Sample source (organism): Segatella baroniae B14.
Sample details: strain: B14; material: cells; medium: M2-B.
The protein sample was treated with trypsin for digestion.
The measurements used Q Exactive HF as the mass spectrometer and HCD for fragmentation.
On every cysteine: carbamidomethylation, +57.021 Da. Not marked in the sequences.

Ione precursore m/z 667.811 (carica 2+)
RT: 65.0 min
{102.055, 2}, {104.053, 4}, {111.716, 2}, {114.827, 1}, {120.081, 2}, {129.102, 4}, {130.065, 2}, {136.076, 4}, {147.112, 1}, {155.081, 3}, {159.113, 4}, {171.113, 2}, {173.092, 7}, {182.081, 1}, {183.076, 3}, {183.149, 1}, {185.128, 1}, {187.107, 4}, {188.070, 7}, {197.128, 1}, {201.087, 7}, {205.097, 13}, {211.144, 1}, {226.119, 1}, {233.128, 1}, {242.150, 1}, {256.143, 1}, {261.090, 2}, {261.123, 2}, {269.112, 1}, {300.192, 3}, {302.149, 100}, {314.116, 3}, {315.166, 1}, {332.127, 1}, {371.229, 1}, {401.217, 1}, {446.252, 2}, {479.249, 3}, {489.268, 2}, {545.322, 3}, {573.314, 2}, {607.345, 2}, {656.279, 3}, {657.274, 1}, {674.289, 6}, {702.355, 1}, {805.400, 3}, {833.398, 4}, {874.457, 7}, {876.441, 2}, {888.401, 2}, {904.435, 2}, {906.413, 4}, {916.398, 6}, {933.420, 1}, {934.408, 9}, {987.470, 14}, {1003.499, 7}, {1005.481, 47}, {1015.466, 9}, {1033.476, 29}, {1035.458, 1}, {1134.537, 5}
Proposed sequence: EAMEGRPYVPW (0.99)
Modifications: none; Formula: C61H87N15O17S; Theoretical neutral mass: 1333.6125 Da; Explained intensity: 76%; Bonds covered: 7 of 10; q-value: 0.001; Source protein: Uncharacterized protein (PBR_1730, D8DW09); Position in protein: 59-69; Species: Segatella baroniae; Order not shown by the fragments: E1-A2, G5-R6, P7-Y8
Assigned peaks: 102.055: a1; 104.053: M immonium; 136.076: Y immonium; 173.092: a2; 183.076: b2-H2O; 197.128: internal VP; 201.087: b2; 205.097: y1; 233.128: internal PY-CO; 261.090: internal ME; 261.123: internal PY; 302.149: y2; 314.116: b3-H2O; 332.127: b3; 401.217: y3; 656.279: b6-H2O; 674.289: b6; 874.457: y7; 906.413: a8; 916.398: b8-H2O; 934.408: b8; 1003.499: y8; 1005.481: a9; 1015.466: b9-H2O; 1033.476: b9; 1134.537: y9